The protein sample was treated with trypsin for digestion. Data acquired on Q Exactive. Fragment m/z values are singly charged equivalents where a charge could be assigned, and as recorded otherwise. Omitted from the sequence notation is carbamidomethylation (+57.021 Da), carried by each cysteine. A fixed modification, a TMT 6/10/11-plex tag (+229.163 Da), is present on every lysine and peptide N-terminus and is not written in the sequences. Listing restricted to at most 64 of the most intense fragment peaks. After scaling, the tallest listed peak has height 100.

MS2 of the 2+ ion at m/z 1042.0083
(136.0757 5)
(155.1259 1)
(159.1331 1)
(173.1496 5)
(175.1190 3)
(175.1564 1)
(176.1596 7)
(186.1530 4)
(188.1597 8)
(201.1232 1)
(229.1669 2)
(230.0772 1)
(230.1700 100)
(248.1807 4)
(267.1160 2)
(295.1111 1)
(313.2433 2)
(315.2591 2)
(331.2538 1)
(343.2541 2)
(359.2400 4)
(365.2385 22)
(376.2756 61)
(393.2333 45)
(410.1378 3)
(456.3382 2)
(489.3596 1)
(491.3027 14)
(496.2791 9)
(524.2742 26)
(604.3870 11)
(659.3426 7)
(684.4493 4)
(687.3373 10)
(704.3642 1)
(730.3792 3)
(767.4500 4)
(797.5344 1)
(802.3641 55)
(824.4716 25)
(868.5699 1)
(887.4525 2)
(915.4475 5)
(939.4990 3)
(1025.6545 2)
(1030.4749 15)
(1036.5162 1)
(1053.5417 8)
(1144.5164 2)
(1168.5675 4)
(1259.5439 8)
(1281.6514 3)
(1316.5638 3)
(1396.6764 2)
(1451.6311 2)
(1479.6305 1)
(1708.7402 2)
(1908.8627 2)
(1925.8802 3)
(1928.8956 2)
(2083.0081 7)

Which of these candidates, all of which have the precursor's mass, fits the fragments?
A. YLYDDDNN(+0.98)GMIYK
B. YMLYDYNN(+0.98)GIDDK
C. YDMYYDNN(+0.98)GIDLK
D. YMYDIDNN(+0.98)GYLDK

Select D (YMYDIDNN(+0.98)GYLDK). b and y ions that find a matching peak: 2 for A, 6 for B, 7 for C and 20 for D.

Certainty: 99%
Assigned peaks: 136.0757 -> Imm-Y, 230.0772 -> int DN, 230.1700 -> intact tag, 267.1160 -> int MY-CO, 295.1111 -> int MY, 365.2385 -> a1, 376.2756 -> y1, 393.2333 -> b1, 410.1378 -> int MYD, 491.3027 -> y2, 496.2791 -> a2, 524.2742 -> b2, 604.3870 -> y3, 659.3426 -> a3, 687.3373 -> b3, 767.4500 -> y4, 802.3641 -> b4, 824.4716 -> y5, 887.4525 -> a5, 915.4475 -> b5, 939.4990 -> y6, 1030.4749 -> b6, 1036.5162 -> y7-NH3, 1053.5417 -> y7, 1144.5164 -> b7, 1168.5675 -> y8, 1259.5439 -> b8, 1281.6514 -> y9, 1316.5638 -> b9, 1396.6764 -> y10, 1451.6311 -> a10, 1479.6305 -> b10, 2083.0081 -> precursor